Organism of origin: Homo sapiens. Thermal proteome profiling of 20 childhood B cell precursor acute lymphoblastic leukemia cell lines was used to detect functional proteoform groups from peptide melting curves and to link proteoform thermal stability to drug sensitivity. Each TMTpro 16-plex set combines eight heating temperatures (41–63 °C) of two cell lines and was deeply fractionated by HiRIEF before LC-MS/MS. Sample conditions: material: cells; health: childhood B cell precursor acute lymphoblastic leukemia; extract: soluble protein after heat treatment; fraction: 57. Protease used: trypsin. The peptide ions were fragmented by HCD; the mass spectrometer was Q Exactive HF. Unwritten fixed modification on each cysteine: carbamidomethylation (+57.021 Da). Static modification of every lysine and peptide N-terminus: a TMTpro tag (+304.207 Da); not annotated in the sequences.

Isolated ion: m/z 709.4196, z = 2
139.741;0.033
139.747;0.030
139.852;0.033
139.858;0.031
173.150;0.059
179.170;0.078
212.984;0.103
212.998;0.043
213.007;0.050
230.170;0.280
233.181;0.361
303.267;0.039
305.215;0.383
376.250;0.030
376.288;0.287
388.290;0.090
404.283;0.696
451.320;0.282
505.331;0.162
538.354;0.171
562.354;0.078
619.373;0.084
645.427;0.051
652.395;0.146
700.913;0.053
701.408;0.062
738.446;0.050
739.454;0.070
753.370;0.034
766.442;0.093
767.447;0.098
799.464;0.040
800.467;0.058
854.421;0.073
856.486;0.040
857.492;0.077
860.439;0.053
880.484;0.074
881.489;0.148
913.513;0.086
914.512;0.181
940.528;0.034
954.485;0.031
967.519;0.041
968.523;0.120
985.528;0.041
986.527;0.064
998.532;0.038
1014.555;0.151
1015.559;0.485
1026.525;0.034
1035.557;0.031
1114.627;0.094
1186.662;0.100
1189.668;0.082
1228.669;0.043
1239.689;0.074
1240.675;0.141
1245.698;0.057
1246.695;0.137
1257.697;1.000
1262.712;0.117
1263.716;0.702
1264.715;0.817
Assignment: VTGGFNSK - 99%
Mods: only the fixed ones; Calculated mass: 1416.8222 Da; Precursor error: +1.7 ppm; Intensity explained: 32%; Observed mass: 1416.825 Da; Order taken from the database: none
Fragment assignments:
* 451.320 = y1
* 538.354 = y2
* 652.395 = y3
* 799.464 = y4
* 856.486 = y5
* 913.513 = y6
* 1014.555 = y7
* 404.283 = b1
* 505.331 = b2
* 562.354 = b3
* 619.373 = b4
* 766.442 = b5
* 880.484 = b6
* 967.519 = b7
* 376.288 = a1
* 738.446 = a5
* 700.913 = precursor-NH3++
* 305.215 = tag ion
* 701.408 = precursor-NH3++ 13C